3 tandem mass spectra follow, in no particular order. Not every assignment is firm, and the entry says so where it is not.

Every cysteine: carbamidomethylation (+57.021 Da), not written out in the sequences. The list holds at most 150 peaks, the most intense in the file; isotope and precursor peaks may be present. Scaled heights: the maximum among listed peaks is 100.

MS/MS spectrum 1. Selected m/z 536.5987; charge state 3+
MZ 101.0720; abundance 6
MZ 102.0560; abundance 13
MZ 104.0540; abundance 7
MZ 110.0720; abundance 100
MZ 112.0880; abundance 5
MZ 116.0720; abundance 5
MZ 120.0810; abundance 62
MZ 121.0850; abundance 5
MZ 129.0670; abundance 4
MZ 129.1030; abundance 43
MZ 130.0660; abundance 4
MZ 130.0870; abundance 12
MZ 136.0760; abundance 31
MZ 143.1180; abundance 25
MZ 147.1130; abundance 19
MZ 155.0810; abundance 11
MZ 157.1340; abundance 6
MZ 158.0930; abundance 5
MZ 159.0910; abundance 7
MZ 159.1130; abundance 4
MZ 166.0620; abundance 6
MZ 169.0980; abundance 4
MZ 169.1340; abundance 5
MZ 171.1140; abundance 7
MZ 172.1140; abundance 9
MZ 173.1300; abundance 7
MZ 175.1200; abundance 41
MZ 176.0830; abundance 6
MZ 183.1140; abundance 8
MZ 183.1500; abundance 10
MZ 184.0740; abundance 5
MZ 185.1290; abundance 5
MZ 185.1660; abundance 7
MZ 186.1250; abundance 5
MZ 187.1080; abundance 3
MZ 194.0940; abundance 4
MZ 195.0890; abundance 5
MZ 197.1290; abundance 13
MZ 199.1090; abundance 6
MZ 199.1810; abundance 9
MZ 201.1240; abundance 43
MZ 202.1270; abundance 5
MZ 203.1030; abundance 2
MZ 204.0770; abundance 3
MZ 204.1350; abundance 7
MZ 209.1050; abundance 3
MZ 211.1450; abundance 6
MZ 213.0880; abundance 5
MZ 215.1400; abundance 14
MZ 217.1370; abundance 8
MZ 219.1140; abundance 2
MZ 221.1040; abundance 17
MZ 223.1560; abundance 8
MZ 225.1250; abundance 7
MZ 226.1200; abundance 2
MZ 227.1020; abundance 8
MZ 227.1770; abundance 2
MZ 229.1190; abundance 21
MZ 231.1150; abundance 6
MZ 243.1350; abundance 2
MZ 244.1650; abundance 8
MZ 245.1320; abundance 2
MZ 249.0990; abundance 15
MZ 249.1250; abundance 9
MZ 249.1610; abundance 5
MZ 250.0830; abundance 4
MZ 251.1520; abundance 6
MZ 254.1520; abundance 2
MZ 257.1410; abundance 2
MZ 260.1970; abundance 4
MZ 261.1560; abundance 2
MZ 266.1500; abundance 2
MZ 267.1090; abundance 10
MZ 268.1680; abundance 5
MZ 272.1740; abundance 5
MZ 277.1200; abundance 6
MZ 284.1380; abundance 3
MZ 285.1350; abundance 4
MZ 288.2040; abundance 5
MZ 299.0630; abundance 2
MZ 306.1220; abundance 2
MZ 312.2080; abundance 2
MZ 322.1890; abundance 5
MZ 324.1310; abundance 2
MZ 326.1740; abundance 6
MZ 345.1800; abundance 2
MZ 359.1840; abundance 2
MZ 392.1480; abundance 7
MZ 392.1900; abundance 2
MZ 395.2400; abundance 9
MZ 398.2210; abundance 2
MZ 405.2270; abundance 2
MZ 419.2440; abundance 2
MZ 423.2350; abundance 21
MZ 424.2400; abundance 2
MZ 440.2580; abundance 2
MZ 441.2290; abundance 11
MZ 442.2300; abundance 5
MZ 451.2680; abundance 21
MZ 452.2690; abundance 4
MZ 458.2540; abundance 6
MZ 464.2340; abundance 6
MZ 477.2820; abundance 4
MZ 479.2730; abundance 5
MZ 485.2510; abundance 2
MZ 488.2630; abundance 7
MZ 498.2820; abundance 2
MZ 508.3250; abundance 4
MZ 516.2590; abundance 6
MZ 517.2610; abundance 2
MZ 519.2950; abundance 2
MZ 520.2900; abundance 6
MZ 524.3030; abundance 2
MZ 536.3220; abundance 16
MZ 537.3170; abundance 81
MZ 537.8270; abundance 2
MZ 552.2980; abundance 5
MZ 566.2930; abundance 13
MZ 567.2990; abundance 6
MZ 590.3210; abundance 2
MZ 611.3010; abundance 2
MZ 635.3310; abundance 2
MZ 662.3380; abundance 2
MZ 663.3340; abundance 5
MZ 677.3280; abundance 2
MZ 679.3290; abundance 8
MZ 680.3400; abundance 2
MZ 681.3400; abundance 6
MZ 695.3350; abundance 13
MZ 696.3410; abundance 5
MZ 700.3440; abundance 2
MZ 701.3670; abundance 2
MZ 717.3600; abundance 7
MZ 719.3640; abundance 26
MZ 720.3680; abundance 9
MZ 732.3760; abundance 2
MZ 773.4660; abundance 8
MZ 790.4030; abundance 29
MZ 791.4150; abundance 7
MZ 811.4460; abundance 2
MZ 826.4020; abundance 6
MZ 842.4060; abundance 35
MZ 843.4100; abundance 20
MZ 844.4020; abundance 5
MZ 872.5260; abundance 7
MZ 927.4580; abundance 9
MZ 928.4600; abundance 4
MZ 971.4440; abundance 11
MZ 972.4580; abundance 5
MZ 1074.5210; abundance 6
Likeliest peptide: EHGPIFHAGGFPWR (very strong)
Modified residues: none
Formula: C77H102N22O17
Error: -3.1 ppm
Protein match: ubiquitinyl hydrolase 1 (NCU03797, Q1K7H3)
Peaks accounted for:
175.1200  y1
458.2540  y3
662.3380  y5
719.3640  y6
790.4030  y7
927.4580  y8
464.2340  y8^2+
1074.5210  y9
267.1090  b2
324.1310  b3
681.3400  b6
158.0930  y1-NH3
441.2290  y3-NH3
249.0990  b2-H2O
306.1220  b3-H2O
516.2590  b5-H2O
663.3340  b6-H2O
102.0560  a1
268.1680  int GPI
398.2210  int IFH
405.2270  int HGPI
110.0720  immonium H
112.0880  immonium R-NH3
120.0810  immonium F
159.0910  immonium W
121.0850  immonium F isotope
442.2300  y3-NH3 isotope
517.2610  b5-H2O isotope
720.3680  y6 isotope
928.4600  y8 isotope

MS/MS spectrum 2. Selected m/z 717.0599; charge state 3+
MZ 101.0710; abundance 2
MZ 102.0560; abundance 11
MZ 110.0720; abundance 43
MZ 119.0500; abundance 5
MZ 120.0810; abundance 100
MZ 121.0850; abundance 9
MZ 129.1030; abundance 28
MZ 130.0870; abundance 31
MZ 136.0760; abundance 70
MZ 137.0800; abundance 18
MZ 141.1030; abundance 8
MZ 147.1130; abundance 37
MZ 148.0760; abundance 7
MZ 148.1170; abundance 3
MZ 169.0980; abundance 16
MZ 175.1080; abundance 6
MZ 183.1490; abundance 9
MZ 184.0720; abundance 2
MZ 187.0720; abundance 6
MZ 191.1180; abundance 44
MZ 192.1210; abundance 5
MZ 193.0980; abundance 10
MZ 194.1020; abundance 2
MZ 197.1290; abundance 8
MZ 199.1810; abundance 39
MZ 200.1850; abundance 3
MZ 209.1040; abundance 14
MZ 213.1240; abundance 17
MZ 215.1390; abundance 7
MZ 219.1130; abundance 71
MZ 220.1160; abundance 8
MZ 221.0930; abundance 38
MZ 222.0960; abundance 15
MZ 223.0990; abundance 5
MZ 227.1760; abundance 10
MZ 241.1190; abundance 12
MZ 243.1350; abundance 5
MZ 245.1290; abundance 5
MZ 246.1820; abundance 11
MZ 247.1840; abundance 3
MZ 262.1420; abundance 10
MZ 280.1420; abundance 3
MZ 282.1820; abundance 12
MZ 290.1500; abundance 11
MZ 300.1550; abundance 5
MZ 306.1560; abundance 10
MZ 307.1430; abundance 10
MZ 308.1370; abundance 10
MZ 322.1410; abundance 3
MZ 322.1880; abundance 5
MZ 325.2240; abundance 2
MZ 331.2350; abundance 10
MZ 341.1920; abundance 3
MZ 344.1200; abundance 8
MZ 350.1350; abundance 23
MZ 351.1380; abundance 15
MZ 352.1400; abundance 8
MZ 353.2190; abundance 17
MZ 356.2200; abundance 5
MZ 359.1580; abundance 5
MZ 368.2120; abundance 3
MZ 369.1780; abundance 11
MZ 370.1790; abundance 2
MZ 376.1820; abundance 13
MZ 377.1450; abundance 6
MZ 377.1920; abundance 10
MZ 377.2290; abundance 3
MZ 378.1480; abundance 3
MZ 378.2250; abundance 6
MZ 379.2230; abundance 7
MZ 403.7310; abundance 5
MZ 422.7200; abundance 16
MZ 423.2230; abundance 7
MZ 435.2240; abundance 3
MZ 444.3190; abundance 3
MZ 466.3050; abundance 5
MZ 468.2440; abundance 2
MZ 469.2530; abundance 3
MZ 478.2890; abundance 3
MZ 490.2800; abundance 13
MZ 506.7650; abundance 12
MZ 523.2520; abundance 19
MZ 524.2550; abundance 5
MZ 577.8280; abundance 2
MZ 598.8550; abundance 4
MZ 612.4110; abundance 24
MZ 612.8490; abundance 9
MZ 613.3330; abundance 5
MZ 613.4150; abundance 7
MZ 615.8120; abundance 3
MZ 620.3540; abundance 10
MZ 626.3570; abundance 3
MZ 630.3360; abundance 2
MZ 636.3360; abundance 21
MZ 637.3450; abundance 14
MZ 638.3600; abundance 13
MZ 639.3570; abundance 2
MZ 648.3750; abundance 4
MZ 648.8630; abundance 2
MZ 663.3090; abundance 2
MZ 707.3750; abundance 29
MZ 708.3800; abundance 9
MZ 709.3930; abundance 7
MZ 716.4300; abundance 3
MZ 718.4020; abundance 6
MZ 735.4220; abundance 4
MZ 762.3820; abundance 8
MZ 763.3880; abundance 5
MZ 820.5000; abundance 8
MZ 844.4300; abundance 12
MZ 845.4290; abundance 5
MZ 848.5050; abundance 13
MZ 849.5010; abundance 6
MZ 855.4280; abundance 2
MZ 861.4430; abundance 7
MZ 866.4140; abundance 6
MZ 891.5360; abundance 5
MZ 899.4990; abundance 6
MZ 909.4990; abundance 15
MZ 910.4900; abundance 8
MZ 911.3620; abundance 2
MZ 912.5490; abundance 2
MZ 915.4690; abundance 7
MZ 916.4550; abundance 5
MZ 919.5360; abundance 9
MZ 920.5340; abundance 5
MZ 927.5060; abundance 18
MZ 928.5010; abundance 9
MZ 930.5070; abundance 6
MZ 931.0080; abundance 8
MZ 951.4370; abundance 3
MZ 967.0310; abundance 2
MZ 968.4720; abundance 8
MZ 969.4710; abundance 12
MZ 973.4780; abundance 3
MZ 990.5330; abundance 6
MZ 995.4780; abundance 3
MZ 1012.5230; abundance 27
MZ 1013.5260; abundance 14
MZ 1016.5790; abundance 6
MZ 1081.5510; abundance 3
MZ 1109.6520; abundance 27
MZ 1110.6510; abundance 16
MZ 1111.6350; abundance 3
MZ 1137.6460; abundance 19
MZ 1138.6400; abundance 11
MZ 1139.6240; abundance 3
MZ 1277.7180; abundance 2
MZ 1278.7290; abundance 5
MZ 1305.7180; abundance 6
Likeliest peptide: FAAPSRPLSPLPAHALFNDK (very strong)
Modified residues: none
Formula: C100H153N27O26
Error: +4.6 ppm
Protein match: Probable ATP-citrate synthase subunit 1 (B14D6.310, Q8X097)
Peaks accounted for:
147.1130  y1
262.1420  y2
376.1820  y3
523.2520  y4
636.3360  y5
707.3750  y6
844.4300  y7
422.7200  y7^2+
915.4690  y8
1012.5230  y9
506.7650  y9^2+
930.5070  y17^2+
219.1130  b2
290.1500  b3
630.3360  b6
927.5060  b9
1137.6460  b11
129.1030  y1-H2O
130.0870  y1-NH3
359.1580  y3-NH3
909.4990  b9-H2O
191.1180  a2
1109.6520  a11
141.1030  int AP-CO
169.0980  int AP
209.1040  int AH
280.1420  int AHA
282.1820  int LPA
306.1560  int PAH
322.1880  int HAL
341.1920  int PSR
377.1450  int FND
377.1920  int PAHA
469.2530  int HALF
490.2800  int PAHAL
637.3450  int PAHALF
638.3600  int PSRPLS
110.0720  immonium H
120.0810  immonium F
121.0850  immonium F isotope
148.1170  y1 isotope
192.1210  a2 isotope
220.1160  b2 isotope
378.1480  int FND isotope
423.2230  y7^2+ isotope
524.2550  y4 isotope
708.3800  y6 isotope
845.4290  y7 isotope
928.5010  b9 isotope
931.0080  y17^2+ isotope
1013.5260  y9 isotope
1110.6510  a11 isotope
1138.6400  b11 isotope

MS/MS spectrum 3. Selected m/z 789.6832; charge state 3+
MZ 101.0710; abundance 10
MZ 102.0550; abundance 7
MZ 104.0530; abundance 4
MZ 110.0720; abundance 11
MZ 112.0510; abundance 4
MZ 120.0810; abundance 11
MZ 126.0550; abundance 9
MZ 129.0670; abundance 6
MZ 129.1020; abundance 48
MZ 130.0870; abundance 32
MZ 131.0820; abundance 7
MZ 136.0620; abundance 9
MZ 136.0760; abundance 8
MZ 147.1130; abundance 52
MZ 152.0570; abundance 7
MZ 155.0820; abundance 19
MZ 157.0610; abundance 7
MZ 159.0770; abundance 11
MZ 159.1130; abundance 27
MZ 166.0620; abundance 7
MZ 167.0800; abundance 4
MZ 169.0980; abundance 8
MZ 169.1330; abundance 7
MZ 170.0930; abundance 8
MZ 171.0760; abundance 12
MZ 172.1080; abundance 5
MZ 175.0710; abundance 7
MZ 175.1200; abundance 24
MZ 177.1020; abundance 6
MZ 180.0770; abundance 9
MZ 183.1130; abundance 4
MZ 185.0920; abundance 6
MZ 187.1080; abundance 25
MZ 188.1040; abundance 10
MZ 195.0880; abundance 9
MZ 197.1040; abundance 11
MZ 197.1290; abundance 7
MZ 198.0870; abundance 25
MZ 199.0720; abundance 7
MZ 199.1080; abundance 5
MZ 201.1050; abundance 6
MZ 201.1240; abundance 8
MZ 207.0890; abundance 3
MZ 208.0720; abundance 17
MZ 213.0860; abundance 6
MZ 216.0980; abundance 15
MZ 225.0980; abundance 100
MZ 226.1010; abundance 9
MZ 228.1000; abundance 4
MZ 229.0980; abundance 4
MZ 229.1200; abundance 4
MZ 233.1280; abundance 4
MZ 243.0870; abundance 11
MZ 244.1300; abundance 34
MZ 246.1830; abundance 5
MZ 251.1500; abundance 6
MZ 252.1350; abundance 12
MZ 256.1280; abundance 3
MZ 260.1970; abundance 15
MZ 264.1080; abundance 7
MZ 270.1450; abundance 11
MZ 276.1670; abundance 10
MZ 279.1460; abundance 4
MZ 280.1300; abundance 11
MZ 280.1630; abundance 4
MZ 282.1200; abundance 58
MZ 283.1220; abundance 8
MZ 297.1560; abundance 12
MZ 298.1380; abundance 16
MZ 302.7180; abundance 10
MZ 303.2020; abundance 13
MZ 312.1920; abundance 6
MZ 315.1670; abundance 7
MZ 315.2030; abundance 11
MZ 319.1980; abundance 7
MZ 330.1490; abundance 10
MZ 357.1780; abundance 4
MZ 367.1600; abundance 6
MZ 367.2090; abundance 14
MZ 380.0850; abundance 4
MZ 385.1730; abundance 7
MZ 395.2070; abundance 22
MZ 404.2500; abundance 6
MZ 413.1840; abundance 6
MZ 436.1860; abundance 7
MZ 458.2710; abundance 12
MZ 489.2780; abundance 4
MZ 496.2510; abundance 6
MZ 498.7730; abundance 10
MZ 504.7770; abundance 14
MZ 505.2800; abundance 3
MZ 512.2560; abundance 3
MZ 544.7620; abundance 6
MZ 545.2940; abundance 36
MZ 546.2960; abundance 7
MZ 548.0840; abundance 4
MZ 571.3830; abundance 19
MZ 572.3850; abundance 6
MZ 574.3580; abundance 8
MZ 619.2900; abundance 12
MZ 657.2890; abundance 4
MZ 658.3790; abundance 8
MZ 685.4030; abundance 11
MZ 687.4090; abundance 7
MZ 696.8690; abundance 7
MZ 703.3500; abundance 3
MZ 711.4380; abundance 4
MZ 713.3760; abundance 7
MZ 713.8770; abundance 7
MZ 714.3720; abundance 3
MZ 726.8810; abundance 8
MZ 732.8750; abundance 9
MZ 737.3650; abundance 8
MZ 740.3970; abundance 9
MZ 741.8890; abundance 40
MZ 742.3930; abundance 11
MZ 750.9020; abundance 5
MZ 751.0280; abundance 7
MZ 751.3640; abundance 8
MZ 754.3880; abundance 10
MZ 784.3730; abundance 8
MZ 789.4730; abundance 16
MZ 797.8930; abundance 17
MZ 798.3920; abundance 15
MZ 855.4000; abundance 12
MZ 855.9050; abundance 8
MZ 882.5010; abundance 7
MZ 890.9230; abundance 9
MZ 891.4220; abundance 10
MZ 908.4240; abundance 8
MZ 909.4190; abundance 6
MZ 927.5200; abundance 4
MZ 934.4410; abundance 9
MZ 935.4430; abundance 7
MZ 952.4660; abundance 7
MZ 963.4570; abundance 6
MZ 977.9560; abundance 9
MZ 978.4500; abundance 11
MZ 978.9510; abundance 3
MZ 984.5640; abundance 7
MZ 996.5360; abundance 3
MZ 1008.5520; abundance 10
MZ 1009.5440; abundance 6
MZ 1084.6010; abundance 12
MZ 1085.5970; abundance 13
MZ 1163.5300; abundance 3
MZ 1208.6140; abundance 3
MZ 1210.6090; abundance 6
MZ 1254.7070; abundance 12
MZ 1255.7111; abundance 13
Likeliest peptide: QSVSSADSDS(+79.97)LSDYRDGLTGVK (moderate); alternatively QSVSSADS(+79.97)DSLSDYRDGLTGVK (very weak); alternatively QSVSSADSDSLS(+79.97)DYRDGLTGVK (very weak)
Protein match: Developmental regulator flbA (NCU08319, V5IQ27)
Peaks accounted for under the best match:
147.1130  y1
246.1830  y2
303.2020  y3
404.2500  y4
574.3580  y6
1008.5520  y9
504.7770  y9^2+
1210.6090  y11
216.0980  b2
315.1670  b3
129.1020  y1-H2O
130.0870  y1-NH3
696.8690  y13-H3PO4^2+
797.8930  y15-H3PO4^2+
855.4000  y16-H3PO4^2+
890.9230  y17-H3PO4^2+
934.4410  y18-H3PO4^2+
977.9560  y19-H3PO4^2+
198.0870  b2-H2O
199.0720  b2-NH3
297.1560  b3-H2O
298.1380  b3-NH3
385.1730  b4-NH3
657.2890  b7-H2O
101.0710  a1
188.1040  a2
136.0760  immonium Y
505.2800  y9^2+ isotope
798.3920  y15-H3PO4^2+ isotope
855.9050  y16-H3PO4^2+ isotope
891.4220  y17-H3PO4^2+ isotope
978.4500  y19-H3PO4^2+ isotope
978.9510  y19-H3PO4^2+ 2nd isotope

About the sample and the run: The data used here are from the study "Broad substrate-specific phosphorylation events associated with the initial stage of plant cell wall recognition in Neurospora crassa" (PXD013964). Sample species: Neurospora crassa. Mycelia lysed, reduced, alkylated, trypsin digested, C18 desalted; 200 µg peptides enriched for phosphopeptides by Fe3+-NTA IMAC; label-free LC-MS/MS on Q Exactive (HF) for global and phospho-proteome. Enzyme used for proteolysis: trypsin.